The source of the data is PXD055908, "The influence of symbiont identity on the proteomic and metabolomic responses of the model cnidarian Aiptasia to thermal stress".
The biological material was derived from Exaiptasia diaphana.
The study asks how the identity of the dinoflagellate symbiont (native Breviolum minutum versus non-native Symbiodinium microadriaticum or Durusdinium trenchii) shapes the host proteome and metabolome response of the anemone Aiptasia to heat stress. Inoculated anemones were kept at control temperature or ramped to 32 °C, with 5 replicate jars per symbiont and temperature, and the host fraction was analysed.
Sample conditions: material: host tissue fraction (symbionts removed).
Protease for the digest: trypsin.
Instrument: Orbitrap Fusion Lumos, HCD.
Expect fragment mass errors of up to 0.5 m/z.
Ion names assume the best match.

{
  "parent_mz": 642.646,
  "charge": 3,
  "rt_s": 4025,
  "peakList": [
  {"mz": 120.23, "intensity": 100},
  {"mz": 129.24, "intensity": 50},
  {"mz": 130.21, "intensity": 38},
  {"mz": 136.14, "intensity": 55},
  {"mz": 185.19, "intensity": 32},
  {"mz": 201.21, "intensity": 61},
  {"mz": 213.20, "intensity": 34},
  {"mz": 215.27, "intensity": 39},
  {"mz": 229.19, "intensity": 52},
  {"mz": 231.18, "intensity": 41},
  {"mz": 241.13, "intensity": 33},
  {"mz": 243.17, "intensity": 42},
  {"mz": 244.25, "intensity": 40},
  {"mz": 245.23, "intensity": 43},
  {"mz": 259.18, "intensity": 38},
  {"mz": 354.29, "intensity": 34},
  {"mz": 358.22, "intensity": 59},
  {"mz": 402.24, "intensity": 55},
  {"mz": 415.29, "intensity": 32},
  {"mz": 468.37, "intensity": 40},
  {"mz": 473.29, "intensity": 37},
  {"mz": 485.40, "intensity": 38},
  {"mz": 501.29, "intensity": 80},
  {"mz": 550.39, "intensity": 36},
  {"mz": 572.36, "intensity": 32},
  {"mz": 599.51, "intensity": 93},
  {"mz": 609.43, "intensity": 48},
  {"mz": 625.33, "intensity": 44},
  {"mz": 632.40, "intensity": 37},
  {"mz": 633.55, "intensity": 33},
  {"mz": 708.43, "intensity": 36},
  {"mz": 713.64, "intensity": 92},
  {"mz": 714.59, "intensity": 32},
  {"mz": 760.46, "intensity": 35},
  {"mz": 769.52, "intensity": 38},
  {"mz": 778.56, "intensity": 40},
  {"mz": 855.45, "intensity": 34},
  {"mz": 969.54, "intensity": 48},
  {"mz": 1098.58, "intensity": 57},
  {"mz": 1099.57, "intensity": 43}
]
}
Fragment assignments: 244.25 y2 +PK | 415.29 y4 +NG | 609.43 y5 +H(cam) | 708.43 y6 +V | 855.45 y7 +F | 969.54 y8 +N | 485.40 y8++ | 1098.58 y9 +E | 599.51 y10++ +V | 713.64 y12++ +DI | 259.18 b2 +EE | 501.29 b4 +LE | 241.13 b2-H2O | 231.18 a2 | 120.23 imm(F) | 1099.57 y9 13C
Best hit: EELEDIVENFVH(cam)NGPK (prob. 75%)